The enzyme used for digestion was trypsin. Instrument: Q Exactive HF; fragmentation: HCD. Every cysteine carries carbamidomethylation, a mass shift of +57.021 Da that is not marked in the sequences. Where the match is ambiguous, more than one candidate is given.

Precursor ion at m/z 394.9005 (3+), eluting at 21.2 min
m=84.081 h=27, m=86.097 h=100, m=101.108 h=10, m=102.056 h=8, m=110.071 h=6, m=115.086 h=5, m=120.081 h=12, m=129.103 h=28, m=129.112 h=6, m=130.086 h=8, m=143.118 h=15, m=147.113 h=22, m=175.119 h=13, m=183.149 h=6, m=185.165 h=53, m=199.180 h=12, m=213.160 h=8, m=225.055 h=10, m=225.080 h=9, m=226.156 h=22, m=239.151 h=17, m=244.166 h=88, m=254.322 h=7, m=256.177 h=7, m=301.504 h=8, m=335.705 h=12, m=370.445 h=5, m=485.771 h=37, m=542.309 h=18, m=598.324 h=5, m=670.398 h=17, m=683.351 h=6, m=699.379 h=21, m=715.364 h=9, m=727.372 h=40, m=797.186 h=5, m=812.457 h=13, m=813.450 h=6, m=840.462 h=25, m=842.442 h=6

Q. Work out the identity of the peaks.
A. 147.11 -> y1 +K, 244.17 -> y2 +P, 715.36 -> y7, 485.77 -> y9²⁺ +VR, 542.31 -> y10²⁺ +I, 213.16 -> b2 +VI, 129.10 -> y1-H2O, 130.09 -> y1-NH3, 226.16 -> b4-NH3²⁺, 185.17 -> a2, 256.18 -> int. VR, 84.08 -> imm. K-NH3, 86.10 -> imm. L/I, 101.11 -> imm. K, 102.06 -> imm. E

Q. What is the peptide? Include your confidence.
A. VIVRPSGTEPK (confidence 0.99)

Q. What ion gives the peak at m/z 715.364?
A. The identity of the m/z 715.364 peak is y7: the last 7 residues (PSGTEPK), charge 1+.

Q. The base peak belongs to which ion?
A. The peak at m/z 86.097 is the ion imm. L/I, which here means the immonium ion of leucine or isoleucine.